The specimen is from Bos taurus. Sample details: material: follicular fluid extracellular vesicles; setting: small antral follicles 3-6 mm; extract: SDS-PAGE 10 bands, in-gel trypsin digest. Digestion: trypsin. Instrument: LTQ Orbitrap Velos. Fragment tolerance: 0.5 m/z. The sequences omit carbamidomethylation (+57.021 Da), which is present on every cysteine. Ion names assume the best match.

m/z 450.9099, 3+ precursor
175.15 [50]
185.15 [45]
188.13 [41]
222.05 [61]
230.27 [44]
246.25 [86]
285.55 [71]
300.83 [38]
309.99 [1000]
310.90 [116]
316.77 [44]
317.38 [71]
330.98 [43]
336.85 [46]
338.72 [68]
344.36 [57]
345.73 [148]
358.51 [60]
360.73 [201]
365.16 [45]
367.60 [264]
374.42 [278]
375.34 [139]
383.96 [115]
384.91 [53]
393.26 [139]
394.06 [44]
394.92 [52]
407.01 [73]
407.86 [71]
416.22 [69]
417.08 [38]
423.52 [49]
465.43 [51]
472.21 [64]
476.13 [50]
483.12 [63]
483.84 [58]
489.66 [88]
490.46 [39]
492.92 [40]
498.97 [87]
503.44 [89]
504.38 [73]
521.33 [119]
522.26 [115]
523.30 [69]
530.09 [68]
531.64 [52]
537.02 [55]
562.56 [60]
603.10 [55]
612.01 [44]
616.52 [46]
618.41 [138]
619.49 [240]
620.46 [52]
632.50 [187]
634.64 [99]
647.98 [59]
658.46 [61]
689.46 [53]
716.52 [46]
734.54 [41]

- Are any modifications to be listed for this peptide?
  No modifications to list.

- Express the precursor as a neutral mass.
  It is 1349.708 Da, since (m/z − 1.00728) × 3 gives that value.

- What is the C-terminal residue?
  R = arginine.

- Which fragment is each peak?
  175.15 y1; 246.25 y2; 309.99 y5++; 316.77 b5++; 367.60 b6++; 374.42 y3; 489.66 b8++ or y8-H2O++; 503.44 b4; 521.33 y4; 612.01 y10++; 618.41 y5; 632.50 b5

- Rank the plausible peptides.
  KNIFETPFQAR, 90%; or DGHPNVLKDSLR, 5%
More than one peptide fits the precursor and some of the fragments.